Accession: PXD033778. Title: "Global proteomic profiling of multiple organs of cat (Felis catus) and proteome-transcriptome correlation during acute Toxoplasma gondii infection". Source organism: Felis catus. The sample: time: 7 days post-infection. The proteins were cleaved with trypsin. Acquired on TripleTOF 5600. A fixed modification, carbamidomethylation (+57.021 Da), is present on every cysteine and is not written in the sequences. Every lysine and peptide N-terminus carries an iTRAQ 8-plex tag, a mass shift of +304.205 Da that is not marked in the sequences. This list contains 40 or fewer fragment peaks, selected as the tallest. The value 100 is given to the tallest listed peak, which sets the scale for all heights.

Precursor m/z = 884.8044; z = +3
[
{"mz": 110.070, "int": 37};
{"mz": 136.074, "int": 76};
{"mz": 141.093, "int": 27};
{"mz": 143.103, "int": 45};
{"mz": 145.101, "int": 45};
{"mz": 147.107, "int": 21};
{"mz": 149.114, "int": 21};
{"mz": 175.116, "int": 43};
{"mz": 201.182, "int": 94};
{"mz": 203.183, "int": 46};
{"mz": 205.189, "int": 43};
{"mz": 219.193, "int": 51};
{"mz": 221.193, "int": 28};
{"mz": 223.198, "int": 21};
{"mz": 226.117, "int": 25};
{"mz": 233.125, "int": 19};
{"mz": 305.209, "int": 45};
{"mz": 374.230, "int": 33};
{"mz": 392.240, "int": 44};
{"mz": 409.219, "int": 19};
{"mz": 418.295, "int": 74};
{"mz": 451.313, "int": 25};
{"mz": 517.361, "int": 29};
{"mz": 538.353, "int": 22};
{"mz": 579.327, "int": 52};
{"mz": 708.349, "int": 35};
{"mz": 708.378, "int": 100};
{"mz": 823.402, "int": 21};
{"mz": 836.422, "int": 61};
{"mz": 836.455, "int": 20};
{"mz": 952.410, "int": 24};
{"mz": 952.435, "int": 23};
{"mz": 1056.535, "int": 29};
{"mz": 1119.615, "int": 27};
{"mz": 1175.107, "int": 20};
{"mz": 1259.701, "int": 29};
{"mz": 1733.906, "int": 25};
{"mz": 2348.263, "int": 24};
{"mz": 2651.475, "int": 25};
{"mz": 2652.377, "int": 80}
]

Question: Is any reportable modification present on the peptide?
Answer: No modifications to list.

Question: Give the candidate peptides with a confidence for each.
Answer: SLSEDYGVLKEDEGIAYR
Est. probability: 99%

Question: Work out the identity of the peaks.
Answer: 708.378 (y6), 2652.377 (p), 136.074 (Y immonium), 836.422 (b5), 579.327 (y5), 392.240 (b1), 175.116 (y1), 1056.535 (b7), 952.435 (y8), 823.402 (y7), 409.219 (y3)

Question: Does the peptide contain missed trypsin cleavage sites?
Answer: Total missed: 1 (after K10).